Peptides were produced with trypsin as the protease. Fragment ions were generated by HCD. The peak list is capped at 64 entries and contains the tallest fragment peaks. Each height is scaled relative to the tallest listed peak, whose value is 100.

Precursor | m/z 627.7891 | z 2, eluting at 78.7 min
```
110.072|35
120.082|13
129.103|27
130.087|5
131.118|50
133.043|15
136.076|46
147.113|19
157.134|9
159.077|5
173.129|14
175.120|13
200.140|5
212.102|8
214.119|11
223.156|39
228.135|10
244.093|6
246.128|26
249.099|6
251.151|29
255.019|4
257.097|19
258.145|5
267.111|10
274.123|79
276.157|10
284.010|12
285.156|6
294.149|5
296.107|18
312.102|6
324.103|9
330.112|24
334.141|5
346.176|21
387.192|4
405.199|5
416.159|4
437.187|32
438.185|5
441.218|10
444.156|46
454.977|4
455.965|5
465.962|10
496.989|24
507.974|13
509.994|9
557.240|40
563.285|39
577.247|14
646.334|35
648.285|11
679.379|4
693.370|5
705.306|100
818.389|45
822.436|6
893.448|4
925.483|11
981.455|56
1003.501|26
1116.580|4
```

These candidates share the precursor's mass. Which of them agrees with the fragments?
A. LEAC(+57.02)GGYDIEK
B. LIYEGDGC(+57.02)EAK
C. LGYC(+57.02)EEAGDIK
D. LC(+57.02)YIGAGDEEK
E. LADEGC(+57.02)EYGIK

D fits best. Count the b and y ions that match: 2 for A, 1 for B, 1 for C, 10 for D and 1 for E.

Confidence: confident, 99%
Fragment annotation: {"y7": 705.306, "b2": 274.123, "y9": 981.455, "imm. Y": 136.076, "y8": 818.389, "b3": 437.187, "y1-H2O": 129.103, "a2": 246.128, "y1": 147.113, "imm. C(cam)": 133.043, "y5": 577.247, "y6": 648.285, "y2": 276.157, "AGD internal": 244.093, "y1-NH3": 130.087, "y2-H2O": 258.145, "y3": 405.199, "y3-H2O": 387.192}